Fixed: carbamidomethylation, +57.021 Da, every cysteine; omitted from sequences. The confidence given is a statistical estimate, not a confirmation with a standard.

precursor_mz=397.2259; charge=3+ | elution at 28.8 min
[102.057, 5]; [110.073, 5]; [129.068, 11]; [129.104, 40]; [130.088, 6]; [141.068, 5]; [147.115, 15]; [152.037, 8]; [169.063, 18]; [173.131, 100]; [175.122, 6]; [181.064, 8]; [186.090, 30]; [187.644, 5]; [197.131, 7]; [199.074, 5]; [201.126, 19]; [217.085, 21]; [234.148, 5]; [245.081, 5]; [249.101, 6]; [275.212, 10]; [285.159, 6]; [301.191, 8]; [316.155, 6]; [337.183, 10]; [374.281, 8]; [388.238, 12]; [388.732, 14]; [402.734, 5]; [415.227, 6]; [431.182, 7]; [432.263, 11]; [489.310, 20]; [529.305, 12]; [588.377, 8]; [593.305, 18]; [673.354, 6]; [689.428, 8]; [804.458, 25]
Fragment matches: 147.12 = y1 +K; 275.21 = y2 +K; 374.28 = y3 +V; 187.64 = y3++; 489.31 = y4 +D; 588.38 = y5 +V; 689.43 = y6 +T; 804.46 = y7 +D; 402.73 = y7++; 186.09 = b2 +GQ; 129.10 = y1-H2O; 130.09 = y1-NH3; 169.06 = b2-NH3; 316.16 = int(SID); 415.23 = int(TVDV); 431.18 = int(DTVD)
Best hit: GQSIDTVDVKK [99%]
Modifications: none
Error: +17.5 ppm
Share of listed intensity explained: 41%
Precursor neutral mass: 1188.656 Da
Order not fixed by the main ion series: G1-Q2, S3-I4

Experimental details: Sample details: material: bacterial cells; medium: meat simulation medium; time: exponential growth phase. Proteins were subjected to digestion with trypsin. Precursors were fragmented using HCD; instrument: Q Exactive HF-X.